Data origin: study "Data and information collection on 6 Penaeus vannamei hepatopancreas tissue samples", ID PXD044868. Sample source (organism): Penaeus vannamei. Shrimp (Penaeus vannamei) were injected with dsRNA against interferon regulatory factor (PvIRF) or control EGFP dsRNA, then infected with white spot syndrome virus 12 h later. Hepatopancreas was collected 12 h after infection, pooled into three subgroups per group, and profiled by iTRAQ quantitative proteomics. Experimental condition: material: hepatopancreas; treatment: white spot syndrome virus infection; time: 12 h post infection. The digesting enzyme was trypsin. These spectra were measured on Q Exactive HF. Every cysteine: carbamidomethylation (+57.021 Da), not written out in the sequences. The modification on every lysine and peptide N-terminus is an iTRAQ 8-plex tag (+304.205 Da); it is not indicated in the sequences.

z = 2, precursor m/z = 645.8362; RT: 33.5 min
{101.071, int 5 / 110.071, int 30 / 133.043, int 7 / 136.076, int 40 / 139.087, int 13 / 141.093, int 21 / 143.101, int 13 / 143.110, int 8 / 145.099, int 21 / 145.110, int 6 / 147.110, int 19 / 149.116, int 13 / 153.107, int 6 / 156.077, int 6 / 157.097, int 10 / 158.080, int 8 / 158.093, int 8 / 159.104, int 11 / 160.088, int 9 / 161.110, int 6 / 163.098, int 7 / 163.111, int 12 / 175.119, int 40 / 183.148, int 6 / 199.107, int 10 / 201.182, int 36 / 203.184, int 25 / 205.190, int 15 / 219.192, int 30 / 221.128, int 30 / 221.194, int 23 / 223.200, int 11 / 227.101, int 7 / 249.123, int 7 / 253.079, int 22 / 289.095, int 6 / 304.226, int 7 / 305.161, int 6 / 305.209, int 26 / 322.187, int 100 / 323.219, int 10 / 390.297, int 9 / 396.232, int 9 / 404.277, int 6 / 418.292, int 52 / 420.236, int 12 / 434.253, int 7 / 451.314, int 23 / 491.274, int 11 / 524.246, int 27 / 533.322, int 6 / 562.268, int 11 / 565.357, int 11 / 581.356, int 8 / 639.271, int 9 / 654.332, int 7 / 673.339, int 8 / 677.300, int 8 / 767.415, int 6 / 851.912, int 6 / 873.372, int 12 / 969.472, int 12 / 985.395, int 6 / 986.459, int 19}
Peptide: IYAN[+0.9840]SDFR 0.99
PTMs: deamidation on N4
Formula: C51[13C]7H87N14[15N]O18
Monoisotopic mass: 1289.6559 Da
Precursor mass error: +1.5 ppm
Intensity explained: 34%
Bond coverage: 6 of 7
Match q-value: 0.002
Peak identities: 322.187: y2 | 418.292: b1 | 136.076: immonium Y | 175.119: y1 | 524.246: y4 | 873.372: y7 | 969.472: b6 | 390.297: a1 | 639.271: y5 | 581.356: b2 | 158.093: y1-NH3 | 767.415: b4 | 305.161: y2-NH3